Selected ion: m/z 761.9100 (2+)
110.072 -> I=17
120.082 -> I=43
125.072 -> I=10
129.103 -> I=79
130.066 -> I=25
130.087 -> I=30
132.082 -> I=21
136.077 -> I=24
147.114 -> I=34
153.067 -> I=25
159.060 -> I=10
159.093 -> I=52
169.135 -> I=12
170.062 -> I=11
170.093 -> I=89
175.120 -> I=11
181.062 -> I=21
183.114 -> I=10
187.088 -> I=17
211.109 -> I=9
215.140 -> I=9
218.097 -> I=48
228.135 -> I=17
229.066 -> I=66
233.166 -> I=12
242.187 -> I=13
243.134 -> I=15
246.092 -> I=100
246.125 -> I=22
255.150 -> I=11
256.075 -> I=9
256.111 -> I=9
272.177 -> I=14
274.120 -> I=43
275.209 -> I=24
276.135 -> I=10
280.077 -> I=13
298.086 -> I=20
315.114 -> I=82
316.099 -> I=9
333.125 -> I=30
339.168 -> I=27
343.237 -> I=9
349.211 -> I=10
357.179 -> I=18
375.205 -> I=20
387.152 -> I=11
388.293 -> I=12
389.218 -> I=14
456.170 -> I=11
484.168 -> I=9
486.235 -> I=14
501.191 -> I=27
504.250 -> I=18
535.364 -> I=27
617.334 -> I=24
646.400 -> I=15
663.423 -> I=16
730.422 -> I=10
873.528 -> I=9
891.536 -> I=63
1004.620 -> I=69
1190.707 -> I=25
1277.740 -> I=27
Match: NMSWIEVQFLKK
Conf.: confident
Mods: none | Calculated mass: 1521.8014 Da | Error: +2.7 ppm | Explained intensity: 70% | Bonds covered: 9 of 11 | Species: Homo sapiens | Measured neutral mass: 1521.805 Da
Annotation: {"120.082": "immonium F", "129.103": "y1-H2O", "130.087": "y1-NH3", "147.114": "y1", "159.093": "immonium W", "215.140": "internal IE-CO", "218.097": "a2", "228.135": "internal VQ", "229.066": "b2-NH3", "242.187": "internal LK", "243.134": "internal IE", "246.092": "b2", "246.125": "internal SW-CO", "256.111": "internal SW-H2O", "274.120": "internal SW", "275.209": "y2", "276.135": "internal QF", "315.114": "b3-H2O", "316.099": "b3-NH3", "333.125": "b3", "339.168": "internal EVQ-H2O", "357.179": "internal EVQ", "375.205": "internal VQF", "388.293": "y3", "389.218": "internal QFL", "501.191": "b4-H2O", "504.250": "internal EVQF", "535.364": "y4", "646.400": "y5-NH3", "663.423": "y5", "873.528": "y7-H2O", "891.536": "y7", "1004.620": "y8", "1190.707": "y9", "1277.740": "y10"}

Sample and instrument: The material is from Homo sapiens. Ions fragmented via HCD.